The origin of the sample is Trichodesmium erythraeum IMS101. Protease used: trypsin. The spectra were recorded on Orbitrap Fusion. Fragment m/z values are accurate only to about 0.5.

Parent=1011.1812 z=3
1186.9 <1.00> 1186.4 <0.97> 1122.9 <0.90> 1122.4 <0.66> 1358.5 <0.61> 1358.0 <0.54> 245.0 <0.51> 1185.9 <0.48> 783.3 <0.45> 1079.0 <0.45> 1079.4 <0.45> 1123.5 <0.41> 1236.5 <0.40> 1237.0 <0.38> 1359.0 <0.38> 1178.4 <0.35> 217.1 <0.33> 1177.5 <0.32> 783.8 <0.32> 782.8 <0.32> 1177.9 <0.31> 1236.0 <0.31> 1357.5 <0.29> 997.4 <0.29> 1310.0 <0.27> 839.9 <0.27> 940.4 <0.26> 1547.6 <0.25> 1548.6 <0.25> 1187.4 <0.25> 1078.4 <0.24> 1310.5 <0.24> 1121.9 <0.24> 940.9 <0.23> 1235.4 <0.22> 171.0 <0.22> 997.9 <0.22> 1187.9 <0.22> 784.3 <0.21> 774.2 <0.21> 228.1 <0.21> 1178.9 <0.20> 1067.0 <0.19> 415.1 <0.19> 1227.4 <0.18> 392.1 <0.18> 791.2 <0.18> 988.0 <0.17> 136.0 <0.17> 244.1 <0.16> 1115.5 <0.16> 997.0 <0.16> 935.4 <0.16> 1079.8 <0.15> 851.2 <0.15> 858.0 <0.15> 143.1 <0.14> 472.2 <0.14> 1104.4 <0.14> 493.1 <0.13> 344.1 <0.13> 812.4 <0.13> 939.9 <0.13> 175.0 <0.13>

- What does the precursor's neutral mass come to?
  M = (m/z − 1.00728) × 3 = 3030.522 Da.

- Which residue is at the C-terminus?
  R = arginine.

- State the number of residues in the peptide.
  It contains 27 residues.

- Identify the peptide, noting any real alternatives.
  AVFPFVQSYNSNIPTYGRPWGFALGSR (confidence 99%)

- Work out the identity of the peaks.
  1186.4 [y21++], 1122.4 [y20++], 1358.0 [y24++], 1079.0 [y19++], 782.8 [y14++ or b14++], 1236.0 [y22++], 997.4 [y18++], 839.9 [y15++], 940.4 [y17++], 171.0 [b2], 415.1 [b4], 791.2 [y21+++], 988.0 [y18-H2O++ or y26+++], 136.0 [Y immonium], 244.1 [y2-H2O], 143.1 [a2], 175.0 [y1]

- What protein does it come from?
  Polyamine aminopropyltransferase (speE, Q117N7), residues 219 to 245.